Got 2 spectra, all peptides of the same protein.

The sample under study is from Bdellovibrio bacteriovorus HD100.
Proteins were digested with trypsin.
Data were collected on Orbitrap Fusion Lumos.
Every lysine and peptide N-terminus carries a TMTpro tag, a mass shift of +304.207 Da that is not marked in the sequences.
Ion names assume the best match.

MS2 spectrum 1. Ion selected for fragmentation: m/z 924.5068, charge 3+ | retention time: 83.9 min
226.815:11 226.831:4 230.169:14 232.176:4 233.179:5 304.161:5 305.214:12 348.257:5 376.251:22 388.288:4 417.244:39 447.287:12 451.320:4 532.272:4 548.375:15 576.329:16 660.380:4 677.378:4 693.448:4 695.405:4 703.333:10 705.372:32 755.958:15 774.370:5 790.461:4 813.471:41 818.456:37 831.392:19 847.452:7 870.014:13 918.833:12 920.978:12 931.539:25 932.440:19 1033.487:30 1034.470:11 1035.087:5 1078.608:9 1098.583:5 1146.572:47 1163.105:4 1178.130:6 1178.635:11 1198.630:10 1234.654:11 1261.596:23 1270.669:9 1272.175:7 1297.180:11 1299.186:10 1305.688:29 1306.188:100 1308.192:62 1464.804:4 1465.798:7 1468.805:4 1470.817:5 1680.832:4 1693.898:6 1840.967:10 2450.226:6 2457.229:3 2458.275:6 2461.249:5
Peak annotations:
1146.572 → y11
813.471 → b9++
417.244 → y3
818.456 → b5
705.372 → b4
1033.487 → y10
931.539 → b6
1261.596 → y12
376.251 → b1
831.392 → y8
932.440 → y9
576.329 → b3
755.958 → b8++
870.014 → b10++
918.833 → prec-NH3+++
447.287 → b2
920.978 → y14++
305.214 → cleaved tag
1178.635 → b17++ isotope
1299.186 → b19++
1840.967 → y14
1198.630 → y19++
703.333 → y6
1078.608 → b7
847.452 → y13++
1178.130 → b17++
1693.898 → y13
774.370 → y7
348.257 → a1
1035.087 → b14++
1098.583 → y17++
304.161 → y2
790.461 → a5
677.378 → a4
1163.105 → y18++
532.272 → y4
695.405 → int(FKD)
ID: AAEELIFKDITTGAGNDIER
Reliability: 0.99

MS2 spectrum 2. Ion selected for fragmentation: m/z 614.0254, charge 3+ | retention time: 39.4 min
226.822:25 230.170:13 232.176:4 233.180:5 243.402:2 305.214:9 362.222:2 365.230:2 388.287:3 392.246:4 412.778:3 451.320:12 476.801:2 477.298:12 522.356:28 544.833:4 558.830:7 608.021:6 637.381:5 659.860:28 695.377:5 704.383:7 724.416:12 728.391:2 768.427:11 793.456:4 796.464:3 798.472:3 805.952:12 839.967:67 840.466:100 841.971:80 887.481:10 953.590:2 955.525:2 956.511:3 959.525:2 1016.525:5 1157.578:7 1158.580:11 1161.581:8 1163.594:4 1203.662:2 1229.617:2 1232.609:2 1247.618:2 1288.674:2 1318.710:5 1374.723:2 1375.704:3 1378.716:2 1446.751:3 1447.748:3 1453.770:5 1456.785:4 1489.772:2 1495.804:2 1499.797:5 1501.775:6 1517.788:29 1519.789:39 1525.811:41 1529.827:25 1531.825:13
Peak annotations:
522.356 → y2
659.860 → b6++
451.320 → y1
724.416 → y4
477.298 → b3++
887.481 → y5
305.214 → cleaved tag
558.830 → b4++
608.021 → prec-H2O+++
1318.710 → b6
637.381 → y3
1016.525 → y6
695.377 → b7++
392.246 → b1
412.778 → b2++
953.590 → b3
ID: SKEYSDAK
Reliability: 0.99

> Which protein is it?
ATP-dependent zinc metalloprotease FtsH 1 (ftsH1, Q6MLS7).

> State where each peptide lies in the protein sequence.
AAEELIFKDITTGAGNDIER (485-504), SKEYSDAK (543-550).

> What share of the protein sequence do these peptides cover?
4% coverage, from 28 of 645 residues.